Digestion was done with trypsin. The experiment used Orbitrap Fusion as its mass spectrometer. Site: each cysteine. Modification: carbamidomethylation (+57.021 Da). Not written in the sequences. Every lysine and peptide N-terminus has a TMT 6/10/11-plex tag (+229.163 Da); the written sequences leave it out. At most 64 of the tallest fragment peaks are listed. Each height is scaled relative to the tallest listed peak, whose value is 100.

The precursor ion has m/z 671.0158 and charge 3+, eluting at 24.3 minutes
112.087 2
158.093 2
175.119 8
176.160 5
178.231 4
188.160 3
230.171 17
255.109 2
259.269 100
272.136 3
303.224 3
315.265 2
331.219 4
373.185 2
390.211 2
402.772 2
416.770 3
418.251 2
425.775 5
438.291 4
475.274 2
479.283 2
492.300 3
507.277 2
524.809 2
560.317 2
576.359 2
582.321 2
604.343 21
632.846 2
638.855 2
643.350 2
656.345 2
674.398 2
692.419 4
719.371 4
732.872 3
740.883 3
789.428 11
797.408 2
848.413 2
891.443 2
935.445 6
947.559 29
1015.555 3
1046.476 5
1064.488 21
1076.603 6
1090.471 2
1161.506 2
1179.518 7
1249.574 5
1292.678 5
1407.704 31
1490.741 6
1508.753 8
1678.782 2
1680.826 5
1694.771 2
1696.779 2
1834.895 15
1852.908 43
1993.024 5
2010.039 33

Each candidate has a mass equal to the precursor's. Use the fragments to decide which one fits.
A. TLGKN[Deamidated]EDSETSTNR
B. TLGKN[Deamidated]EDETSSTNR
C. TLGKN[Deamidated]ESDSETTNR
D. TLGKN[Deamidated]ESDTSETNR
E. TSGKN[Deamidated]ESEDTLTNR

E

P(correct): 99%
What each peak is: 112.087 immonium R-NH3; 158.093 y1-NH3; 175.119 y1; 230.171 whole tag; 272.136 y2-NH3; 303.224 a1; 331.219 b1; 373.185 y3-NH3; 390.211 y3; 416.770 b4²⁺; 418.251 b2; 475.274 b3; 582.321 b7²⁺; 604.343 y5; 719.371 y6; 797.408 y12²⁺; 848.413 y7; 935.445 y8; 947.559 b5; 1046.476 y9-H2O; 1064.488 y9; 1076.603 b6; 1161.506 y10-H2O; 1179.518 y10; 1292.678 b8; 1407.704 b9; 1490.741 b10-H2O; 1508.753 b10; 1680.826 y13